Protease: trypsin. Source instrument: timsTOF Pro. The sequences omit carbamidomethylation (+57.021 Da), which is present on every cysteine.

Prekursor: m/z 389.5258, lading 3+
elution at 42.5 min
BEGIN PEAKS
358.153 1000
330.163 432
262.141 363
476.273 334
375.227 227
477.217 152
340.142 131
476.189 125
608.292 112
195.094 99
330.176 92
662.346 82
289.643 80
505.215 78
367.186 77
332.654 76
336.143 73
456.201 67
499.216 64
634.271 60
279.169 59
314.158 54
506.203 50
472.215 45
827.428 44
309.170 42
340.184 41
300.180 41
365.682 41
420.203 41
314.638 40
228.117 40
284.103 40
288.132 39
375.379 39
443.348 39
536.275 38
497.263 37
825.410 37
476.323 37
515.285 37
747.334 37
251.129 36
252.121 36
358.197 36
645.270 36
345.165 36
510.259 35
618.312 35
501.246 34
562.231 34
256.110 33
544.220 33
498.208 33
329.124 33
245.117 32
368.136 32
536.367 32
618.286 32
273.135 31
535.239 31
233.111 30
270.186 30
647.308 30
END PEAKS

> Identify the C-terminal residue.
Lysine [K].

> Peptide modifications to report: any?
None to report.

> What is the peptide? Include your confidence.
GHYFWTLDK (prob. 95%)

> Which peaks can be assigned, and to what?
262.141 [y2] | 375.227 [y3] | 476.273 [y4] | 662.346 [y5] | 358.153 [b3] | 505.215 [b4] | 245.117 [y2-NH3] | 358.197 [y3-NH3] | 340.142 [b3-H2O]

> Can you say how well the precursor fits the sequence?
The deviation from the calculated m/z of 389.5258 is -0.1 ppm.

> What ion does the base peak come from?
Peak m/z 358.153 -> b3: the first 3 residues (GHY), charge 1+.